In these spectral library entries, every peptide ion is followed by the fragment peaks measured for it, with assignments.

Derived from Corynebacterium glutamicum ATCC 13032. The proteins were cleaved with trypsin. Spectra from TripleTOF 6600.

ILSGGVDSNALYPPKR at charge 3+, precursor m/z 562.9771
129.1034 [0.19]
136.0787 [0.11]
145.0653 [0.07]
157.0901 [0.12]
175.1188 [0.45] y1
199.1811 [0.49] a2
202.0838 [0.27] int SN
226.1505 [0.06]
227.1773 [0.14] b2
243.1652 [0.05]
272.1240 [0.07] int GVD
273.1462 [0.20]
274.8972 [0.07]
283.1384 [0.09]
303.2112 [0.05] y2
316.8525 [0.15]
323.2079 [0.12] int PPK
325.1237 [0.05]
329.1473 [0.08] int GGVD
332.8672 [0.10]
334.8598 [0.34]
341.2018 [0.10]
342.1770 [0.05]
352.8753 [0.29]
370.8837 [0.10]
383.2386 [0.10] y3-NH3
388.1477 [0.11] int DSNA
400.2675 [0.17] y3
419.2282 [0.05]
437.2835 [0.11]
438.2273 [0.07]
480.2957 [0.28] y4-NH3
497.3194 [1.00] y4
501.2399 [0.07]
525.2885 [0.04]
554.2044 [0.04]
556.2608 [0.04]
566.2341 [0.04]
571.2671 [0.05]
580.2889 [0.05]
601.2648 [0.07]
614.3481 [0.04]
619.2875 [0.04]
635.2711 [0.04]
643.3561 [0.07] y5-NH3
653.2557 [0.06]
660.3851 [0.48] y5
670.2773 [0.04]
671.2831 [0.05]
688.3033 [0.06]
756.4022 [0.05]
773.4669 [0.31] y6
783.4384 [0.11]
827.4525 [0.04]
844.4985 [0.23] y7
941.5183 [0.05] y8-NH3
943.4486 [0.04]
958.5502 [0.18] y8
969.4592 [0.06]
1045.5741 [0.22] y9
1054.4375 [0.05]
1143.5836 [0.07] y10-NH3
1160.6106 [0.25] y10
1259.6520 [0.04] y11
P(correct): 0.99